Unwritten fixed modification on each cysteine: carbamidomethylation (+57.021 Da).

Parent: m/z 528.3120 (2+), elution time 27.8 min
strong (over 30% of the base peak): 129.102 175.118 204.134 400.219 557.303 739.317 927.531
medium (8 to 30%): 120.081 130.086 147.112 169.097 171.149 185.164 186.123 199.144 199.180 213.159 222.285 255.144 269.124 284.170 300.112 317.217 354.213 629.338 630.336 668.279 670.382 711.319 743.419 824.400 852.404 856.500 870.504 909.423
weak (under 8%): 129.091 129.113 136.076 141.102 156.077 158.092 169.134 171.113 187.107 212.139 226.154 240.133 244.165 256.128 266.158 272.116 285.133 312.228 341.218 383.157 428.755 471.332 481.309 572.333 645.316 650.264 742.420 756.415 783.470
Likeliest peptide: KGSLLPTSPR
Conf.: 0.99
Molecular formula: C46H82N14O14
Share of listed intensity explained: 25%
Bond coverage: 6 of 9
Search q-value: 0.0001
Source protein: Bromodomain-containing protein 8 (Brd8, Q8R3B7)
Protein positions: 277-286
Organism: Mus musculus
Residues whose order the peaks leave open: P6-P9
Identified fragments: y5+ at 557.303, y9+ at 927.531, y1+ at 175.118, b2+ at 186.123, y6+ at 670.382, b3-H2O+ at 255.144, y8+ at 870.504, b2-NH3+ at 169.097, y7+ at 783.470, y1-NH3+ at 158.092, b3-NH3+ at 256.128, immonium R at 129.113, b5-H2O+ at 481.309

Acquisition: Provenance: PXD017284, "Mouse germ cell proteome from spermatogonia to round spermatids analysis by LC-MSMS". Species: Mus musculus. Proteomic profiling of mouse male germ cells isolated at nine sub-stages of spermatogenesis, from spermatogonia through meiosis to round spermatids. Each sample's peptides were split into five high-pH fractions and each fraction was analysed three times. Protein digestion was performed with trypsin. Recorded with HCD fragmentation (instrument: Q Exactive HF).